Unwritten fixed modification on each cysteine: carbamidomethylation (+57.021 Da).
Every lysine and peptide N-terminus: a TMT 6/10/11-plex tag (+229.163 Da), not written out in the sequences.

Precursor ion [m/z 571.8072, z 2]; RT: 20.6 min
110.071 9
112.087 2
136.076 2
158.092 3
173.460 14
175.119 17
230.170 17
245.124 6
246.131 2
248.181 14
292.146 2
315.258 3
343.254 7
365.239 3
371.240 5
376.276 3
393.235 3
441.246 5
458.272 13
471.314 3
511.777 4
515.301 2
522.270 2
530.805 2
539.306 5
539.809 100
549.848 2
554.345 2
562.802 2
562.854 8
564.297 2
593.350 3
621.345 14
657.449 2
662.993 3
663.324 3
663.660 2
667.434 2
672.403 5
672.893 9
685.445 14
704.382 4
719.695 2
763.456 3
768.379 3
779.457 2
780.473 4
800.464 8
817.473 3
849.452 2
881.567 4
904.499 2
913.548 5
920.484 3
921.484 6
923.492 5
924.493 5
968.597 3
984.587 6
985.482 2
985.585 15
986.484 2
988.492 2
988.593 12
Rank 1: YLDM(+15.99)ISR
Certainty: 90%
Runners-up: none found
Calculated mass: 1141.6004 Da
Explained intensity: 47%
Cleavages seen: 4 of 6
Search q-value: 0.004
Source protein: Fibrous sheath-interacting protein 2 (FSIP2, Q5CZC0)
Protein positions: 207-213
Precursor neutral mass: 1141.600 Da
Explained peaks: imm(R-NH3) (112.087) | imm(Y) (136.076) | y1-NH3 (158.092) | y1 (175.119) | whole tag (230.170) | y2-NH3 (245.124) | a1 (365.239) | b1 (393.235) | y4-CH4SO (458.272) | y4 (522.270) | parent-CH4SO^2+ (539.809) | parent-H2O^2+ (562.802) | a3 (593.350) | b3 (621.345) | b4-CH4SO (704.382) | b4 (768.379) | b6-CH4SO (904.499)

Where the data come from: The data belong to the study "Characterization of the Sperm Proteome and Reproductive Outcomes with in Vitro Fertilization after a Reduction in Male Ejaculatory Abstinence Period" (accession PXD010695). Organism: Homo sapiens. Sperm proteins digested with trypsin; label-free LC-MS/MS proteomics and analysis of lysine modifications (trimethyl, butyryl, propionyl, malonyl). The enzyme used for digestion was trypsin. The spectra come from Orbitrap Fusion, and fragmentation was by HCD.